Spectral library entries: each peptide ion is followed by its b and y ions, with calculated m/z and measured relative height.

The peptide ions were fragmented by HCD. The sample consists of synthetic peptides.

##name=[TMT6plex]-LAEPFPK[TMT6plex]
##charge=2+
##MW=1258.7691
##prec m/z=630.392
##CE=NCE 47
质荷比,相对强度,归属
473.33,999,y(2)
343.25,569,b(1)
414.29,400,b(2)
543.33,330,b(3)
376.28,220,y(1)
717.45,100,y(4)
640.39,80,b(4)
620.40,50,y(3)
787.46,30,b(5)

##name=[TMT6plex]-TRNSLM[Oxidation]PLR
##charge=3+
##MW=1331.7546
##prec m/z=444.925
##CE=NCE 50
质荷比,相对强度,归属
175.12,999,y(1)
344.70,350,b(4)++
385.26,270,y(3)
244.16,250,b(2)++
301.18,110,b(3)++
401.24,110,b(5)++
288.20,80,y(2)
688.39,60,b(4)
193.13,50,y(3)++
801.48,40,b(5)
601.36,30,b(3)
487.32,20,b(2)
645.38,20,y(5)

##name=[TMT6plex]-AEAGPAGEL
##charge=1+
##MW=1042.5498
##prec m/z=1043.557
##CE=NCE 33
质荷比,相对强度,归属
430.25,999,b(2)
558.31,809,b(4)
501.29,789,b(3)
912.46,370,b(8)
301.21,330,b(1)
726.40,320,b(6)
783.42,210,b(7)
486.26,170,y(5)
543.28,100,y(6)
655.36,100,b(5)
614.31,30,y(7)
318.17,20,y(3)
743.36,20,y(8)

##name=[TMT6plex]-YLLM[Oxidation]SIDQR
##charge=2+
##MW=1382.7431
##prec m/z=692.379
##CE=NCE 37
质荷比,相对强度,归属
303.18,999,y(2)
393.23,260,b(1)
506.32,250,b(2)
619.40,190,b(3)
175.12,160,y(1)
618.32,40,y(5)
766.44,40,b(4)
1081.58,40,b(7)
531.29,30,y(4)
853.47,30,b(5)
418.20,10,y(3)
991.52,10,y(8)

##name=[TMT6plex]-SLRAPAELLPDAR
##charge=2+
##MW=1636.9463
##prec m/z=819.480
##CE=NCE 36
质荷比,相对强度,归属
246.16,999,y(2)
1392.80,519,b(11)
175.12,240,y(1)
954.56,110,b(7)
981.54,110,y(9)
1052.57,100,y(10)
1180.73,100,b(9)
590.87,90,b(9)++
684.40,90,y(6)
534.32,80,b(8)++
586.39,80,b(3)
696.91,80,b(11)++
477.78,60,b(7)++
1067.64,60,b(8)
458.24,50,y(4)
1463.84,50,b(12)
317.20,40,b(1)
732.42,40,b(12)++
430.29,30,b(2)
661.38,30,y(12)++
571.32,20,y(5)
657.42,20,b(4)
361.18,10,y(3)
639.39,10,b(10)++

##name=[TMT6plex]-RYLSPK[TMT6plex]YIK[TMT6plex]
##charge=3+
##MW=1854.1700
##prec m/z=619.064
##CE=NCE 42
质荷比,相对强度,归属
376.28,999,y(1)
386.27,460,b(1)
553.87,380,y(5)++
749.45,370,b(4)
489.36,340,y(2)
735.46,310,y(8)++
602.38,270,b(6)++
652.42,270,y(3)
683.92,240,b(7)++
597.39,210,y(6)++
662.42,130,b(3)
740.46,130,b(8)++
653.93,90,y(7)++
1106.73,80,y(5)
549.33,70,b(2)
846.50,50,b(5)

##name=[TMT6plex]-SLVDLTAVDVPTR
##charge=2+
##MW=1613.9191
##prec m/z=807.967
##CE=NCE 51
质荷比,相对强度,归属
644.38,999,b(4)
317.20,869,b(1)
175.12,779,y(1)
472.29,589,y(4)
430.29,490,b(2)
373.22,310,y(3)
529.35,210,b(3)
757.47,150,b(5)
858.51,80,b(6)
276.17,70,y(2)
587.31,30,y(5)
929.55,20,b(7)
971.55,20,y(9)

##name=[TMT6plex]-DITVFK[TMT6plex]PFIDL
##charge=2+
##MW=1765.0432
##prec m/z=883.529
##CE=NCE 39
质荷比,相对强度,归属
345.20,999,b(1)
581.87,799,b(6)++
559.33,679,b(3)
658.40,539,b(4)
805.47,400,b(5)
703.93,390,b(8)++
817.98,380,b(10)++
458.28,370,b(2)
630.39,240,b(7)++
760.47,130,b(9)++
961.59,120,y(6)
604.33,90,y(5)
1108.66,70,y(7)
247.13,40,y(2)
1162.72,40,b(6)
1308.78,40,y(9)
1207.73,30,y(8)

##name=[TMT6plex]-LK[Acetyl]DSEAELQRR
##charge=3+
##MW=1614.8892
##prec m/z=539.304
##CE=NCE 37
质荷比,相对强度,归属
494.76,999,y(8)++
628.39,789,b(3)
386.72,539,y(6)++
175.12,509,y(1)
286.68,400,y(4)++
844.46,320,b(5)
715.42,290,b(4)
721.40,180,b(10)++
343.25,170,b(1)
637.33,120,y(10)++
1044.54,120,b(7)
358.21,100,b(4)++
915.50,100,b(6)
572.36,60,y(4)
314.70,50,b(3)++
459.28,50,y(3)
772.44,50,y(6)
351.21,40,y(5)++
422.73,40,b(5)++
552.28,40,y(9)++
701.41,40,y(5)
458.25,30,b(6)++
230.14,20,y(3)++
451.25,20,y(7)++
1157.63,20,b(8)

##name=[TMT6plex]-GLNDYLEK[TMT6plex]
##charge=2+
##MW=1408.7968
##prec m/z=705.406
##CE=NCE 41
质荷比,相对强度,归属
629.35,999,b(4)
376.28,350,y(1)
287.19,340,b(1)
792.41,260,b(5)
505.32,210,y(2)
781.47,180,y(4)
400.28,160,b(2)
514.32,160,b(3)
618.40,140,y(3)
905.49,110,b(6)
1034.54,70,b(7)
896.49,40,y(5)
1010.54,30,y(6)
1123.62,10,y(7)

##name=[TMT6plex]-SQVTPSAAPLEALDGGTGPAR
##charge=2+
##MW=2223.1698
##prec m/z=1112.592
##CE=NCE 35
质荷比,相对强度,归属
615.32,999,y(7)
1579.81,659,y(17)
645.38,599,b(4)
445.26,539,b(2)
544.33,539,b(3)
1253.65,330,y(13)
971.54,280,b(8)
317.20,180,b(1)
900.50,180,b(7)
1680.86,180,y(18)
914.47,170,y(10)
1324.69,120,y(14)
829.46,100,b(6)
1609.86,100,b(14)
175.12,90,y(1)
1779.92,80,y(19)
1395.72,70,y(15)
1482.75,60,y(16)
400.23,50,y(4)
730.35,50,y(8)
1310.72,50,b(11)
843.43,40,y(9)
1043.51,40,y(11)
343.21,30,y(3)
501.28,20,y(5)
558.30,20,y(6)
1068.59,20,b(9)
1156.60,20,y(12)
1181.67,20,b(10)
1381.75,20,b(12)
1494.84,20,b(13)
1907.98,20,y(20)
1666.88,10,b(15)
1723.91,10,b(16)